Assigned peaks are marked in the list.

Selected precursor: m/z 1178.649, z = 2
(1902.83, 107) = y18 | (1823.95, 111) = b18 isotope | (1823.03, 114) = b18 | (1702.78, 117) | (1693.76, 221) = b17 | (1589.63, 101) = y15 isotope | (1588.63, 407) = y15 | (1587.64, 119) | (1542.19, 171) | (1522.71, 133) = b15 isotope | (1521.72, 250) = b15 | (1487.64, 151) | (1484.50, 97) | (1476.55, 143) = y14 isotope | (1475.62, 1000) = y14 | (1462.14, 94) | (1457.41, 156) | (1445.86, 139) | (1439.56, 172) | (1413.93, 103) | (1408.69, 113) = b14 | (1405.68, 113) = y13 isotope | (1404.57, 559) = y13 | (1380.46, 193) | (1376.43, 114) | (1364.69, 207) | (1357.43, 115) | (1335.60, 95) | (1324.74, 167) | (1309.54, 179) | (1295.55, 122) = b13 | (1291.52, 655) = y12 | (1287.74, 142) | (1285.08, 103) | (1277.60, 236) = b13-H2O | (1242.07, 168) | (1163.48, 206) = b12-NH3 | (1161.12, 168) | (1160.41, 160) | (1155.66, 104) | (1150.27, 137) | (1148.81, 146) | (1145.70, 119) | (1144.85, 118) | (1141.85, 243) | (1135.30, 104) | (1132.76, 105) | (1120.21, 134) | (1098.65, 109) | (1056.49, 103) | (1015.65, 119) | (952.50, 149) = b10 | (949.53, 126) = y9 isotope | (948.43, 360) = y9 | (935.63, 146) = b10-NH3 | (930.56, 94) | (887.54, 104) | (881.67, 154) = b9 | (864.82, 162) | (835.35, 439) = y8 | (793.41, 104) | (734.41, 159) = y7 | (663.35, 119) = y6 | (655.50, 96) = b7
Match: VIGAINSLLALDDIITAENVSSK
P(correct): 0.99
Mods: none
Molecular formula: C103H178N26O36
Calculated mass: 2355.2897 Da
Matched intensity: 55%
Species: Bemisia tabaci
Neutral mass: 2355.283 Da

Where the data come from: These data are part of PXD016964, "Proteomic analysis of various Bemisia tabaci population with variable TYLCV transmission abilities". Sample: Bemisia tabaci. Sample details: material: whole adult insects; medium: cotton seedlings. Digestion of the proteins employed trypsin. Instrument of acquisition: LTQ Orbitrap Velos. Fragment tolerance: 0.5 m/z.